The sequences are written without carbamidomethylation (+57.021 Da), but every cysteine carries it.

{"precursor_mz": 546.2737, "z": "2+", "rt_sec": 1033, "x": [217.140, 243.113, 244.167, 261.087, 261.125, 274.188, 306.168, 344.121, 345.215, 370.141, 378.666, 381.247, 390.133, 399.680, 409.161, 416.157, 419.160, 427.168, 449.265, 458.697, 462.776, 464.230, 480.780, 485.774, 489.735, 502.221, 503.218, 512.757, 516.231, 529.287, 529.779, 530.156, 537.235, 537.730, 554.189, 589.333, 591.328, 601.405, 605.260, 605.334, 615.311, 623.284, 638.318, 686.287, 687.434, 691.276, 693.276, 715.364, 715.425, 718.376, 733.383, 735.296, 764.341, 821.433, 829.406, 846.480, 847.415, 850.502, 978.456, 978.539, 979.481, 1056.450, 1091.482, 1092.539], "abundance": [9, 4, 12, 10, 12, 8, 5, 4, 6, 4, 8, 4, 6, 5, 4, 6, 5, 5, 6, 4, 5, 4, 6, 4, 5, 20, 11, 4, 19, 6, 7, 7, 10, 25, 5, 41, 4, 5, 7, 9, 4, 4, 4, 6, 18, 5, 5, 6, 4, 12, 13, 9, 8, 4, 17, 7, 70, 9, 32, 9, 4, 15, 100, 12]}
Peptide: LMEEPFTPK
Certainty: 99%
Mods: none | Species: Akkermansia muciniphila
Identified fragments:
y2 244.167
y3 345.215
y5 589.333
y6 718.376
y7 847.415
y8 978.456
y8++ 489.735
b4 503.218
y7-H2O 829.406
a2 217.140
int. MEE 390.133

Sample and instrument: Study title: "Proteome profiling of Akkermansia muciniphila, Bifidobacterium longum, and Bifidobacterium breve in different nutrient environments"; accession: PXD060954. The origin of the sample is Akkermansia muciniphila ATCC BAA-835. Recorded for this sample: strain: ATCC BAA-835; treatment: monoculture; medium: BHI base medium; material: cell pellet; time: 24 h. Digested with trypsin. Measured on timsTOF Pro.